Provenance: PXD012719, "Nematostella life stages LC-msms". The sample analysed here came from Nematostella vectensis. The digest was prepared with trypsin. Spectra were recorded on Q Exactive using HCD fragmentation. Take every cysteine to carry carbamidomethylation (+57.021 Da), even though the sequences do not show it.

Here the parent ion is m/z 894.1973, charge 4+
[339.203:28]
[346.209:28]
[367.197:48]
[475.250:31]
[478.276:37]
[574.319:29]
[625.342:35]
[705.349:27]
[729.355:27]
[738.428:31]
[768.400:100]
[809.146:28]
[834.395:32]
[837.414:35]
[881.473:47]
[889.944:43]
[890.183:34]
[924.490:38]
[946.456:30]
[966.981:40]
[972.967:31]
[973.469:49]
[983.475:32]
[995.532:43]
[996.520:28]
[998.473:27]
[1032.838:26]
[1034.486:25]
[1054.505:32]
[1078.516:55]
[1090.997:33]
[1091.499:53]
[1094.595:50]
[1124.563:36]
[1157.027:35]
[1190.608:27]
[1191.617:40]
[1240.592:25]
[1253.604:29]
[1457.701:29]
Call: NLLHFIADAVENKYSSEIAGFENELGHVEAAGK via the M+1 peak
How sure: uncertain
Lower-ranked matches: NLLHFIADAVEN[Deamidated]KYSSEIAGFENELGHVEAAGK [outside chance]
Deamidation and a 13C precursor both add about 1 Da.
Measured neutral mass: 3572.760 Da (M+1 peak)
Ions assigned, taking the likeliest candidate:
| m/z | ion |
|---|---|
| 346.209 | y4 |
| 475.250 | y5 |
| 478.276 | b4 |
| 574.319 | y6 |
| 625.342 | b5 |
| 729.355 | y14^2 |
| 738.428 | b6 |
| 768.400 | y8 |
| 881.473 | y9 |
| 924.490 | b8 |
| 972.967 | y19^2 |
| 973.469 | y19^2 M+1 |
| 983.475 | y28^3 |
| 995.532 | b9 |
| 1054.505 | y20^2 |
| 1094.595 | b10 |
| 1124.563 | y11 |
| 1253.604 | y12 |
| 1457.701 | y14 |